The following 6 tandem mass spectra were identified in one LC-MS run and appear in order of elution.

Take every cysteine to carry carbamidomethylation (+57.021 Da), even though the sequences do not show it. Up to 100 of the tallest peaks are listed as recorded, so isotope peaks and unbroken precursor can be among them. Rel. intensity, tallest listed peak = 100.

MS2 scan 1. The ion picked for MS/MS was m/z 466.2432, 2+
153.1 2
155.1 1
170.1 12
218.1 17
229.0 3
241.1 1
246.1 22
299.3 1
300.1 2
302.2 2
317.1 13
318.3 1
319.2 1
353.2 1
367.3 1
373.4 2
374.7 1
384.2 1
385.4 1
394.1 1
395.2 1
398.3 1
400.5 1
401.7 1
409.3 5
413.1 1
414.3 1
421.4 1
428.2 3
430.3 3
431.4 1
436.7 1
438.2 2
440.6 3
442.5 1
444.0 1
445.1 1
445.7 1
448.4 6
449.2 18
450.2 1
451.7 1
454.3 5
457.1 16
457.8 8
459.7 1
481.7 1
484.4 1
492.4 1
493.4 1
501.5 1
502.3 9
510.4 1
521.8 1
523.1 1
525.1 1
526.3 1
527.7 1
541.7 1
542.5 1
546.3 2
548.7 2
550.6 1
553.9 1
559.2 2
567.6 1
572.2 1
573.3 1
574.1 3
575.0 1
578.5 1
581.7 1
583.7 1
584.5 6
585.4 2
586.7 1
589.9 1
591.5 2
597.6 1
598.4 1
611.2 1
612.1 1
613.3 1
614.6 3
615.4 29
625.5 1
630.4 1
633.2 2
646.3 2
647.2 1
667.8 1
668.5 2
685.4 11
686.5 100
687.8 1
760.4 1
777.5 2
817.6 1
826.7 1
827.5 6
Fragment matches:
a2 218.1
b2-NH3 229.0
b2 246.1
b3 317.1
y7^2 409.3
b4 430.3
b4 13C 431.4
precursor-H2O^2 457.1
y4 502.3
b5 559.2
y5 615.4
y6 686.5
Best candidate: NMALEAFK(+8)
Confidence in the match: very strong
Close rivals: none found

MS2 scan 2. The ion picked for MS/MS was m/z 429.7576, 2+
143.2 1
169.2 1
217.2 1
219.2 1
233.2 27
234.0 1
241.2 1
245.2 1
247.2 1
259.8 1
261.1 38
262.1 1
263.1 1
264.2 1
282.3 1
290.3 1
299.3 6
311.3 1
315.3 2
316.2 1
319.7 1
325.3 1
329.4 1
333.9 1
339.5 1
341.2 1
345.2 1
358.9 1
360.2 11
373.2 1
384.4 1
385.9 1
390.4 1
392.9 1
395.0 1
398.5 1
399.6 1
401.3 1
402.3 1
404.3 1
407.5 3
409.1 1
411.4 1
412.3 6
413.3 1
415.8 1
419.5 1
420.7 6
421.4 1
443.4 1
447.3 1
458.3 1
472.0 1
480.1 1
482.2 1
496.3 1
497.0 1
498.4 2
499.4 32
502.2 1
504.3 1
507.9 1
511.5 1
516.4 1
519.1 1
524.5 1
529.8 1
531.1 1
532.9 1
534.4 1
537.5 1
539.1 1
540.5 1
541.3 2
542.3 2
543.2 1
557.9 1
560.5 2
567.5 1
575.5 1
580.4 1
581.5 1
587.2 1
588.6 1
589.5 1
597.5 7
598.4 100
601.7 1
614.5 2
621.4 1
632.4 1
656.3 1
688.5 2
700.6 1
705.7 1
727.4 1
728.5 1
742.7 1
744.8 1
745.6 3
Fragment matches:
a2 233.2
b2 261.1
y2 299.3
b3 360.2
y3 412.3
y3 13C 413.3
precursor-H2O^2 420.7
y4 499.4
b5-H2O 542.3
b5-H2O 13C 543.2
y5 598.4
y6 745.6
Best candidate: LFVSLNR(+10)
Confidence in the match: very strong
Close rivals: none found

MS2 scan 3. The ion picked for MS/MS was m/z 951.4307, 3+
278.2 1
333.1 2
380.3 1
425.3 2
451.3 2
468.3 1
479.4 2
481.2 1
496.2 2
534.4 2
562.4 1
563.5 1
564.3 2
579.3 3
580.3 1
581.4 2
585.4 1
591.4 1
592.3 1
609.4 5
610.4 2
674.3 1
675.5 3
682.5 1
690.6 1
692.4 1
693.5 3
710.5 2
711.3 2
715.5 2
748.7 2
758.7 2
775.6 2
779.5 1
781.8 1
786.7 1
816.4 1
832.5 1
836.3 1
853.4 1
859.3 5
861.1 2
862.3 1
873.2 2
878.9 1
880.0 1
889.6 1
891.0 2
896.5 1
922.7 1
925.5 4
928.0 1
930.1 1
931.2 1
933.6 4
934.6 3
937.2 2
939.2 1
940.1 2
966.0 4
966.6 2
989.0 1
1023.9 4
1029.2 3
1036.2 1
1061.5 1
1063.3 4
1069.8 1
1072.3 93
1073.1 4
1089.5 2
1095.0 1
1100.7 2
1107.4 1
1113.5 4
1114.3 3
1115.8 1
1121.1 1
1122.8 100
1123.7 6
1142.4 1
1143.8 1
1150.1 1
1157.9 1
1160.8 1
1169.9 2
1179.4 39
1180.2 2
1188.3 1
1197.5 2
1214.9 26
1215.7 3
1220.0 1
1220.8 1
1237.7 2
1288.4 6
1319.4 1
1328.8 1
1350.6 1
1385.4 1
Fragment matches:
b3 425.3
b4 496.2
b5 609.4
b5 13C 610.4
b6 710.5
y6 775.6
y14^2 873.2
y15^2 966.0
y17^2 1072.3
y18-H2O^2 1113.5
y18^2 1122.8
y19^2 1179.4
y20^2 1214.9
Best candidate: YNFAITPDWNDYDTFVDMK(+8)EHGR(+10)
Confidence in the match: very strong
Close rivals: none found

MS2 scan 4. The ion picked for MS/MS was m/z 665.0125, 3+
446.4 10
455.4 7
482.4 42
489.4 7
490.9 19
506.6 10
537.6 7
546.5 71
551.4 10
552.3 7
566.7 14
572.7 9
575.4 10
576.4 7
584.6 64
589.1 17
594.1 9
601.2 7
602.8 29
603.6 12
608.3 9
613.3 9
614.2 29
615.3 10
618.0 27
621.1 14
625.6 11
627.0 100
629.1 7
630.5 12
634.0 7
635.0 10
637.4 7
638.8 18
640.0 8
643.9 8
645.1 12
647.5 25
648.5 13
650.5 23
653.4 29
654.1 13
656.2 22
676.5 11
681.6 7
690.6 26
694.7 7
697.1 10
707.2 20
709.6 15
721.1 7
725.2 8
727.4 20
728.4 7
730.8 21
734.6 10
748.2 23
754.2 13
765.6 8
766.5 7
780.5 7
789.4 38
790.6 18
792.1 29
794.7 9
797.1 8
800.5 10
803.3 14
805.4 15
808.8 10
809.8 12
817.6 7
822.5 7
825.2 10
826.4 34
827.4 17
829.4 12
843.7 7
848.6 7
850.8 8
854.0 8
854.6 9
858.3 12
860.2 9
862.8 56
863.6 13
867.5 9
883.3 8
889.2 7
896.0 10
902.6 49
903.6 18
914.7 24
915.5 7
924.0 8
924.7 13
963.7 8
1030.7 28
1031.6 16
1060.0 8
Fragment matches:
y4 446.4
b8^2 482.4
b9^2 546.5
y10^2 584.6
b5 614.2
b5 13C 615.3
y11^2 634.0
y6 676.5
y12^2 690.6
b6 727.4
b6 13C 728.4
y7 789.4
y7 13C 790.6
y14^2 805.4
b7 826.4
b7 13C 827.4
y15^2 862.8
y8 902.6
y8 13C 903.6
b16^2 924.0
Best candidate: (+26)-DKNDDIVHQILTEGLEK
Confidence in the match: strong
Close rivals: none found

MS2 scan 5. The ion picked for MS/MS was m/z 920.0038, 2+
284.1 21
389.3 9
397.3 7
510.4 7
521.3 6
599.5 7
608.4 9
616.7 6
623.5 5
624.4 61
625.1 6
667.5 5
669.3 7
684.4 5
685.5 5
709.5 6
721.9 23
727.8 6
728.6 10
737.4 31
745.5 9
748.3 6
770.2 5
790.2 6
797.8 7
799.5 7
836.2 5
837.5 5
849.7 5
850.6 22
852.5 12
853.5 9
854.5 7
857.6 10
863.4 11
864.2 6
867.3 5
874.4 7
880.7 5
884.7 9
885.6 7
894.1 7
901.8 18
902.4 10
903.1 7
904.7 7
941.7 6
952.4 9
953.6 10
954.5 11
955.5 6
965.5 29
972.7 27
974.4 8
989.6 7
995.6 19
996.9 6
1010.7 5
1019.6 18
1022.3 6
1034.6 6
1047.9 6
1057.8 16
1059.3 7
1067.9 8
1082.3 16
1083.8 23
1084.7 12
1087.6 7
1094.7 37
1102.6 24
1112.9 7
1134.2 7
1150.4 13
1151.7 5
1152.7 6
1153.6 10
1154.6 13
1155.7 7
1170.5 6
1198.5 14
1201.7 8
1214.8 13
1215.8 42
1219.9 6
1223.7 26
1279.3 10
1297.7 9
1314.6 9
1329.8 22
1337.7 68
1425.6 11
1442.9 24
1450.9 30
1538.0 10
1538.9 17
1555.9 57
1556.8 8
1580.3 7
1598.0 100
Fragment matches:
y2 284.1
b3 389.3
y3 397.3
y4 510.4
b5-NH3 599.5
y5 624.4
b6-NH3 728.6
y6 737.4
b6 745.5
y13^2 799.5
y7 850.6
b7-NH3 857.6
b7 874.4
b8 989.6
y9 1094.7
b9 1102.6
b10 1215.8
y10 1223.7
b11 1329.8
y11 1337.7
b12 1442.9
y12 1450.9
b13-NH3 1538.9
b13 1555.9
b13 13C 1556.8
y13 1598.0
Best candidate: IQFLNEEDLINLIK(+8)E
Confidence in the match: very strong
Close rivals: none found

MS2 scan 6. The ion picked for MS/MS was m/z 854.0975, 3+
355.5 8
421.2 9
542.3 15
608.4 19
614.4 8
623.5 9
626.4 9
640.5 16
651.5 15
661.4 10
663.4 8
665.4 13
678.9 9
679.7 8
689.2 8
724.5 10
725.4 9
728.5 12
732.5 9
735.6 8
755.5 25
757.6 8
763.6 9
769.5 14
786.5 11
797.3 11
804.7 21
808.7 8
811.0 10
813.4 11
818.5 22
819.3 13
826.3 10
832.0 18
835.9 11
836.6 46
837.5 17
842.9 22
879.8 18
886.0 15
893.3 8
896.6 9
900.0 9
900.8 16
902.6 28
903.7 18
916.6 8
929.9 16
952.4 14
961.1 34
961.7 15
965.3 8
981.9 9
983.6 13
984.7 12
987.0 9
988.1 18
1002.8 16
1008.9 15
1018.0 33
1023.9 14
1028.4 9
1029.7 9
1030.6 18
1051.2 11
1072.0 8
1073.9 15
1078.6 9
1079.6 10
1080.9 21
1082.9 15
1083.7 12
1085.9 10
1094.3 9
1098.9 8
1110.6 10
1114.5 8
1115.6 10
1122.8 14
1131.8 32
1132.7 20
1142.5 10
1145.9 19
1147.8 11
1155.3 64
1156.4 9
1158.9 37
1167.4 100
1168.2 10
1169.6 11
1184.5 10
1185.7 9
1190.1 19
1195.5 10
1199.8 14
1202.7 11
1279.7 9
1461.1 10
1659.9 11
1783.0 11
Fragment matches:
y5 608.4
b6 640.5
y6 755.5
b7 769.5
y15^2 896.6
y7 902.6
y16^2 961.1
y8 1030.6
b19^2 1098.9
y9 or y19^2 1131.8
b20^2 1155.3
y20^2 1167.4
y10 1202.7
Best candidate: NIADILEMTVEEATQFFENIPK(+8)
Confidence in the match: very strong
Close rivals: none found

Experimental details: The specimen is from Staphylococcus aureus subsp. aureus str. Newman. The digest was prepared with trypsin. The fragmentation method was CID. Low-resolution MS/MS; allow 0.5 m/z on fragment masses.